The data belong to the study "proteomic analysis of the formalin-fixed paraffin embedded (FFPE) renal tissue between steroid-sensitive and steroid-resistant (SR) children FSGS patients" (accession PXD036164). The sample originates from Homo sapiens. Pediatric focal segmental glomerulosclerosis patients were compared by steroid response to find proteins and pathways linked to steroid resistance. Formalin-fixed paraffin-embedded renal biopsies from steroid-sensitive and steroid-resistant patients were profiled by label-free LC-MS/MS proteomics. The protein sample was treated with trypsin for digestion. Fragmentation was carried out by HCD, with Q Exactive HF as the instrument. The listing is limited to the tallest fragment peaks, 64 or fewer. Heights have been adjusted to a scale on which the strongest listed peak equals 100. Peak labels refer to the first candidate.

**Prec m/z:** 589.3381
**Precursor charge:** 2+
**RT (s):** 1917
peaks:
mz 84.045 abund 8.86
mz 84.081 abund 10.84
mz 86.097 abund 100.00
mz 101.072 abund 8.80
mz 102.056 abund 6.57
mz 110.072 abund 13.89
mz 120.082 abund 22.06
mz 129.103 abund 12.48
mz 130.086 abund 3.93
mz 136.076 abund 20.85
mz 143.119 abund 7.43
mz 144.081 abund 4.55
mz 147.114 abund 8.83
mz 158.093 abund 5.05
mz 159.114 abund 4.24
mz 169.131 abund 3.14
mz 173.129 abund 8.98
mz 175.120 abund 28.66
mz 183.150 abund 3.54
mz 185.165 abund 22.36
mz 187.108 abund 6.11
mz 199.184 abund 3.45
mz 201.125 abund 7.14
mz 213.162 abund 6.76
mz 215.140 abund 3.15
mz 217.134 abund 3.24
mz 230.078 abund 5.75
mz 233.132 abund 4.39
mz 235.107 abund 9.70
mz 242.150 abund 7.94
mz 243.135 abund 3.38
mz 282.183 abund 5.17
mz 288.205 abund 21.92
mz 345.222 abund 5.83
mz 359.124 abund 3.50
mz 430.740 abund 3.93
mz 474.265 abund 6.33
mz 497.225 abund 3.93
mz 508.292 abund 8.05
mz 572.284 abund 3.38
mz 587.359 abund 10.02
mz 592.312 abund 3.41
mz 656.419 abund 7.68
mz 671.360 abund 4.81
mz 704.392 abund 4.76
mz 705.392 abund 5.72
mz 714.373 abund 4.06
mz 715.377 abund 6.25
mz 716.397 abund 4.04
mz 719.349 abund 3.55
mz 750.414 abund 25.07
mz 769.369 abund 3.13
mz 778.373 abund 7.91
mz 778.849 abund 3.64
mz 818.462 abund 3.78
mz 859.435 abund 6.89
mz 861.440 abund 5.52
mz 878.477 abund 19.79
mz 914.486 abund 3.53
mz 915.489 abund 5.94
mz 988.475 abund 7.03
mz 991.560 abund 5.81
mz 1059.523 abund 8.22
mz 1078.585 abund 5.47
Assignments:
175.120  y1
345.222  y3
474.265  y4
587.359  y5
750.414  y6
878.477  y7
991.560  y8
1078.585  y9
187.108  b2
704.392  b6
158.093  y1-NH3
861.440  y7-NH3
430.740  y7-H2O^2
282.183  b3-H2O
159.114  a2
173.129  SI-CO internal
201.125  SI internal
215.140  LE-CO internal
242.150  IQ internal
243.135  LE internal
84.045  imm. E-H2O
86.097  imm. L/I
101.072  imm. Q
102.056  imm. E
136.076  imm. Y
Top hit: VSIQYLEAVR, confident, 99%
Modified residues: none; Calculated mass: 1176.6503 Da; Precursor error: +9.7 ppm; Protein match: Aminoacylase-1 (ACY1, Q03154); Protein positions: 117-126; Measured neutral mass: 1176.662 Da; Cleavage: one end was not made by the enzyme; Order taken from the database: A8-V9